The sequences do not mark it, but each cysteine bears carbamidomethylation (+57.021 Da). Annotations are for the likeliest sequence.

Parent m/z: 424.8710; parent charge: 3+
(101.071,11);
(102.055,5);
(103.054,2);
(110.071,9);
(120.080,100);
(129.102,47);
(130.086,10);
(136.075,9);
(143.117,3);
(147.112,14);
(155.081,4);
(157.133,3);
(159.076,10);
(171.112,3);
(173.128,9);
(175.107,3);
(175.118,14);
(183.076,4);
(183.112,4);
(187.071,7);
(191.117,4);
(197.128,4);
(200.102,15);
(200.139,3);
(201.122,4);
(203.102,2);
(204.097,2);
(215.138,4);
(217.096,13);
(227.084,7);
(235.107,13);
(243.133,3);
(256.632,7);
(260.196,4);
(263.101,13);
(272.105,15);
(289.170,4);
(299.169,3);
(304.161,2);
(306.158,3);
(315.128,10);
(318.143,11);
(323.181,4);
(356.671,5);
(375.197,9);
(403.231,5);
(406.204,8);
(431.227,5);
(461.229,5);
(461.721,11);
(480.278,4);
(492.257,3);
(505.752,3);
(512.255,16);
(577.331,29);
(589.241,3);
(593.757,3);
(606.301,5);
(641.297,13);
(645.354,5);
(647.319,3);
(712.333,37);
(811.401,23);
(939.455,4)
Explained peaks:
y1 +R	175.118
y2 +E	304.161
y3 +A	375.197
y4 +H	512.255
y4(2+)	256.632
y5 +E	641.297
y6 +A	712.333
y6(2+)	356.671
y7 +V	811.401
y7(2+)	406.204
y8 +Q	939.455
y9(2+) +A	505.752
b2 +FD	263.101
y8-H2O(2+)	461.229
y8-NH3(2+)	461.721
a2	235.107
int VA-CO	143.117
int DA-CO	159.076
int VA	171.112
int DA	187.071
int AQ	200.102
int AQV	299.169
int DAQ	315.128
imm. Q	101.071
imm. E	102.055
imm. H	110.071
imm. F	120.080
Candidate: FDAQVAEHAER (99%)
Molecular formula: C54H81N17O19 | Explained intensity: 58% | Backbone bonds with an ion: 9 of 10 | Protein match: Major antigen-like (LOC116302485, A0A6P8ILG1) | Location: 2283-2293 | Observed mass: 1271.591 Da | Specificity: one end was not made by the enzyme

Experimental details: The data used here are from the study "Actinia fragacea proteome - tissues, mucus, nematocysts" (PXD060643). The sample analysed here came from Actinia fragacea. Recorded for this sample: extract: SDT buffer protein extract, trypsin digest. Protease for the digest: trypsin. The spectra were recorded on Q Exactive HF.